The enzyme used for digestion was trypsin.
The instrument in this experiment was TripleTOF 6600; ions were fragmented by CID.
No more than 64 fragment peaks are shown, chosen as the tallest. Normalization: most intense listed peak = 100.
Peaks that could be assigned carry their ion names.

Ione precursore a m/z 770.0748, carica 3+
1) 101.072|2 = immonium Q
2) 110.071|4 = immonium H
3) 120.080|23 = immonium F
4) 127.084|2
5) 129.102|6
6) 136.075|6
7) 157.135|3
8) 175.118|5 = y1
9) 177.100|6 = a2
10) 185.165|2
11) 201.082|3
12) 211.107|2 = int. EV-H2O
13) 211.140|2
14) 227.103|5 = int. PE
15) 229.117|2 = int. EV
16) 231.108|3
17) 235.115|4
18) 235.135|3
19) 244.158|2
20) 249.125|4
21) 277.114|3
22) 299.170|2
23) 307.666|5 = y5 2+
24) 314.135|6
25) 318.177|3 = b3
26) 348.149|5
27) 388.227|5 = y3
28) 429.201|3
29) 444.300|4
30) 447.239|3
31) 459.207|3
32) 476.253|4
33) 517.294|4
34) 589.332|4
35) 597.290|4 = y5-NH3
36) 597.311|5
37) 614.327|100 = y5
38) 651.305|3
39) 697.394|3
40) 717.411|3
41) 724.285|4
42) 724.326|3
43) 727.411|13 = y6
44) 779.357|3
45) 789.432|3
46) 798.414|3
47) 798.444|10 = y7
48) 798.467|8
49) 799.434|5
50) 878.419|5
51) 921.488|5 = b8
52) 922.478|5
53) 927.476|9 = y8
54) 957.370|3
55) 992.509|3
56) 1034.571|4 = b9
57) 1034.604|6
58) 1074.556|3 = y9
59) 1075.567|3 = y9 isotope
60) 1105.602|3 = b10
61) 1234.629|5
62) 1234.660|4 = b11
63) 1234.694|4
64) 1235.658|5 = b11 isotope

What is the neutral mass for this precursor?
2307.203 Da, obtained as 3 × (m/z − 1.00728).

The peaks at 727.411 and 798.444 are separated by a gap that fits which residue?
The observed gap, 71.033, agrees with the residue mass of alanine (A), 71.037.

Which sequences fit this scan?
GFLQPHQIIAEFEAIPEVNR
P(correct): 0.99
Next best: none

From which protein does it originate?
Sucrose synthase (F8388_002413, A0A7J6GJ42), residues 40 to 59; the same sequence is also encoded elsewhere (other genes: 1).

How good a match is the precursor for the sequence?
Against the calculated m/z of 770.0743, the error is +0.6 ppm.